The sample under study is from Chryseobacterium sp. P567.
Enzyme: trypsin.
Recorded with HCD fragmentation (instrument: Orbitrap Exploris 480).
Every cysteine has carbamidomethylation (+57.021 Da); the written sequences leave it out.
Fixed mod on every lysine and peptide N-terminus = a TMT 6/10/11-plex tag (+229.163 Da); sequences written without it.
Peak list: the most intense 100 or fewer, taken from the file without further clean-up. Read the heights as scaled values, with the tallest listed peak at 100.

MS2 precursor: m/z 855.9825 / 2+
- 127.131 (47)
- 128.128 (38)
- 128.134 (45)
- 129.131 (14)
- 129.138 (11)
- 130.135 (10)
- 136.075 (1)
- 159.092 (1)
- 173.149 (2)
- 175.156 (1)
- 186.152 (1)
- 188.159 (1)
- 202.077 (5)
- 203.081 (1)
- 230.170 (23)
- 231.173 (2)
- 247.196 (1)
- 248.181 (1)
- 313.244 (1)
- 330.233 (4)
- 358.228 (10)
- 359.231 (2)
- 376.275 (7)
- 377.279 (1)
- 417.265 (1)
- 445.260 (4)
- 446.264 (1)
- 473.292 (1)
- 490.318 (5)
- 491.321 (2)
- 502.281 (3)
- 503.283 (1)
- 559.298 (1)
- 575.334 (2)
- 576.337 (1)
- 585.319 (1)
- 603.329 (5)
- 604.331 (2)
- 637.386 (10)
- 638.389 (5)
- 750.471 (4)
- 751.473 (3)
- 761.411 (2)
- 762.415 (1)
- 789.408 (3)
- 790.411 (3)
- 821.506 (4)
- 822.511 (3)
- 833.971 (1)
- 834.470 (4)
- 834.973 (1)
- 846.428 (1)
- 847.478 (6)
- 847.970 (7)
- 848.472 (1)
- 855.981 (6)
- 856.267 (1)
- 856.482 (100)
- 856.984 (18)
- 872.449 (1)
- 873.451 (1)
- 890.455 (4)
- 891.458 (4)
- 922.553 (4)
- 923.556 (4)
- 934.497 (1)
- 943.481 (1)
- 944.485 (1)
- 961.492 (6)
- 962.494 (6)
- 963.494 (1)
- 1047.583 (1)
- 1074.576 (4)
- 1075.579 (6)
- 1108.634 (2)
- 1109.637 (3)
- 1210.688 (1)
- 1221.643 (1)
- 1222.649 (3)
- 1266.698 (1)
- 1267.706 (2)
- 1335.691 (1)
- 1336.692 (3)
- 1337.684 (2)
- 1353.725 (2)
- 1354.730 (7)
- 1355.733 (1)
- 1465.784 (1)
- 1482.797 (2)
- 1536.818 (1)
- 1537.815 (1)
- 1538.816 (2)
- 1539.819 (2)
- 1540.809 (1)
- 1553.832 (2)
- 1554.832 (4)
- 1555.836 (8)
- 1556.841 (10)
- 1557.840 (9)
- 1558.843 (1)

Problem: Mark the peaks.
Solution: y1 +K (376.275); y2 +N (490.318); y3 +F (637.386); y4 +I (750.471); y5 +A (821.506); y6 +T (922.553); y7 +W (1108.634); y9 +GT (1266.698); y10 +S (1353.725); b1 +Q (358.228); b2 +S (445.260); b3 +G (502.281); b4 +T (603.329); b5 +W (789.408); b6 +T (890.455); b7 +A (961.492); b8 +I (1074.576); b9 +F (1221.643); b10 +N (1335.691); y2-NH3 (473.292); b4-H2O (585.319); b6-H2O (872.449); b7-H2O (943.481); a1 (330.233); a2 (417.265); a4 (575.334); a5 (761.411); prec²⁺ (855.981); immonium W (159.092); cleaved tag (230.170); tag reporter (127.131); tag reporter (128.128); tag reporter (128.134); tag reporter (129.131); tag reporter (129.138); tag reporter (130.135); cleaved tag 13C (231.173); b1 13C (359.231); y1 13C (377.279); b2 13C (446.264); y2 13C (491.321); b3 13C (503.283); a4 13C (576.337); b4 13C (604.331); y3 13C (638.389); y4 13C (751.473); a5 13C (762.415); b5 13C (790.411); y5 13C (822.511); b6-H2O 13C (873.451); b6 13C (891.458); y6 13C (923.556); b7-H2O 13C (944.485); b7 13C (962.494); b7 13C2 (963.494)

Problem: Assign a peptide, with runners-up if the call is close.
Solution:
- QSGTWTAIFNK, probability 0.99

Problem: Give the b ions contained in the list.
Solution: b1, b2, b3, b4, b5, b6, b7, b8, b9 and b10.

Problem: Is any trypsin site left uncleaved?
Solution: No.

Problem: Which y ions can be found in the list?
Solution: y1, y2, y3, y4, y5, y6, y7, y9 and y10.